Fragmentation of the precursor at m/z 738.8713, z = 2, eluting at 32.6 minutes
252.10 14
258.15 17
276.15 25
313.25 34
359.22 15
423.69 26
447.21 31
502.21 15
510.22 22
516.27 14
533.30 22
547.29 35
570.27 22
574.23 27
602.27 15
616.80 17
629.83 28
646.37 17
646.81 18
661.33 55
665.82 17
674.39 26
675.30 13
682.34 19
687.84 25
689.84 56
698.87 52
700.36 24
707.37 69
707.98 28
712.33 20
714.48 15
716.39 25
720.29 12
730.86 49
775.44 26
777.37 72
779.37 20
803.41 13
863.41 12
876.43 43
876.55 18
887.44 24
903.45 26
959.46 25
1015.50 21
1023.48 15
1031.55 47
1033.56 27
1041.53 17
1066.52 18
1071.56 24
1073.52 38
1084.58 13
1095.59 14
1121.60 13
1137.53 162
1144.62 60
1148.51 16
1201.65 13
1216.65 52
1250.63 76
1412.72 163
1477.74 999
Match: NM(+15.99)AIQQELEKEK, 90%
Matched intensity: 7%; Backbone bonds with an ion: 6 of 11; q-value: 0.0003; Protein: STAM-binding protein (STAMBP, O95630); Residues: 135-146; Organism: Homo sapiens
Identified fragments:
y2-H2O: 258.15
y2: 276.15
y8++: 516.27
y4: 533.30
y5: 646.37
b11++: 665.82
y8: 1031.55
y9: 1144.62

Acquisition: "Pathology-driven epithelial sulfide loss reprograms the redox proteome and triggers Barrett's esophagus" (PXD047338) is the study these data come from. Sample organism: Homo sapiens. Recorded for this sample: material: esophageal biopsy. Digested with trypsin. The mass spectrometer used for acquisition was timsTOF Pro 2.